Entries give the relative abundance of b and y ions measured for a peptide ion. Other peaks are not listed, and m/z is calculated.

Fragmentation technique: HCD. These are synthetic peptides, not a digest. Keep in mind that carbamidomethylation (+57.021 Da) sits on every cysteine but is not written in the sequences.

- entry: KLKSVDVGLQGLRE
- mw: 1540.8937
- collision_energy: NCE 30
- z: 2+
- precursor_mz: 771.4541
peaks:
(148.060, 2) [y1] (242.186, 31) [b2]
(304.162, 4) [y2] (370.281, 25) [b3]
(417.246, 2) [y3] (457.313, 5) [b4]
(474.267, 12) [y4] (543.301, 3) [y10^2]
(556.382, 12) [b5] (602.326, 10) [y5]
(650.865, 100) [y12^2] (671.409, 22) [b6]
(697.928, 6) [b13^2] (707.407, 27) [y13^2]
(715.410, 7) [y6] (770.477, 14) [b7]
(772.431, 54) [y7] (827.499, 3) [b8]
(871.500, 54) [y8] (940.583, 4) [b9]
(986.527, 51) [y9] (1068.641, 4) [b10]
(1085.595, 29) [y10] (1172.627, 78) [y11]
(1238.747, 1) [b12] (1300.722, 22) [y12]
(1413.806, 6) [y13]

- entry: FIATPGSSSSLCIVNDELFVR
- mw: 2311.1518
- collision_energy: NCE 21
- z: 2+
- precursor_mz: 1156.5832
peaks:
(175.119, 7) [y1] (274.187, 4) [y2]
(421.256, 6) [y3] (433.245, 24) [b4]
(530.297, 1) [b5] (534.340, 2) [y4]
(587.319, 1) [b6] (663.382, 2) [y5]
(674.351, 3) [b7] (761.383, 5) [b8]
(778.409, 3) [y6] (848.415, 2) [b9]
(892.452, 11) [y7] (935.447, 1) [b10]
(940.465, 100) [y17^2] (991.521, 8) [y8]
(1048.531, 3) [b11] (1104.605, 4) [y9]
(1208.562, 2) [b12] (1264.635, 7) [y10]
(1321.646, 4) [b13] (1377.719, 4) [y11]
(1420.714, 3) [b14] (1464.752, 3) [y12]
(1551.784, 3) [y13] (1638.816, 3) [y14]
(1725.848, 1) [y15] (1782.869, 1) [y16]
(1879.922, 12) [y17]

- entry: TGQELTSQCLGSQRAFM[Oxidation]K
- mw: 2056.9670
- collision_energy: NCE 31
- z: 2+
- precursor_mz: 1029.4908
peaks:
(159.076, 13) [b2] (287.135, 50) [b3]
(294.148, 33) [y2] (416.178, 100) [b4]
(441.217, 18) [y3] (512.254, 16) [y4]
(529.262, 32) [b5] (630.309, 24) [b6]
(668.355, 14) [y5] (765.364, 23) [y13^2]
(796.413, 12) [y6] (809.386, 15) [b15^2]
(821.906, 45) [y14^2] (883.445, 16) [y7]
(886.427, 25) [y15^2] (940.467, 82) [y8]
(950.456, 13) [y16^2] (978.967, 11) [y17^2]
(1053.551, 34) [y9] (1118.515, 15) [b10]
(1213.582, 66) [y10] (1341.640, 40) [y11]
(1428.672, 93) [y12] (1529.720, 92) [y13]
(1546.728, 15) [b14] (1617.765, 14) [b15]
(1642.804, 29) [y14] (1764.833, 12) [b16]
(1771.847, 21) [y15]

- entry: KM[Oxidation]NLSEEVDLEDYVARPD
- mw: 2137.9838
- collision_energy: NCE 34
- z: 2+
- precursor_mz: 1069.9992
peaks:
(231.098, 17) [y2] (276.138, 15) [b2]
(387.199, 12) [y3] (390.181, 7) [b3]
(458.236, 33) [y4] (503.265, 9) [b4]
(557.304, 19) [y5] (719.339, 7) [b6]
(720.367, 100) [y6] (835.394, 39) [y7]
(848.382, 7) [b7] (947.450, 5) [b8]
(954.954, 6) [b16^2] (964.437, 30) [y8]
(1077.521, 68) [y9] (1192.548, 58) [y10]
(1291.616, 36) [y11] (1420.659, 22) [y12]
(1549.702, 7) [y13] (1636.734, 9) [y14]

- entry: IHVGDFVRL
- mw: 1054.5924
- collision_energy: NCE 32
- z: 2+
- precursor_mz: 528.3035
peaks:
(132.102, 1) [y1] (251.150, 62) [b2]
(288.203, 1) [y2] (350.219, 15) [b3]
(387.271, 1) [y3] (462.756, 4) [b8^2]
(471.761, 64) [y8^2] (522.267, 1) [b5]
(534.340, 17) [y4] (649.367, 3) [y5]
(706.388, 63) [y6] (805.457, 100) [y7]
(942.516, 4) [y8]

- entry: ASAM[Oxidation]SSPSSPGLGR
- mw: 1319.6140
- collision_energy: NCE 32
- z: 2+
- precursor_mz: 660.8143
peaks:
(159.076, 2) [b2] (175.119, 2) [y1]
(230.114, 4) [b3] (232.140, 5) [y2]
(345.224, 1) [y3] (377.149, 9) [b4]
(385.711, 3) [y8^2] (402.246, 1) [y4]
(429.227, 1) [y9^2] (464.181, 2) [b5]
(499.299, 21) [y5] (546.261, 2) [y11^2]
(551.213, 2) [b6] (581.780, 1) [y12^2]
(586.331, 6) [y6] (673.363, 5) [y7]
(770.416, 100) [y8] (857.448, 26) [y9]
(944.480, 41) [y10] (1091.515, 4) [y11]
(1162.552, 1) [y12]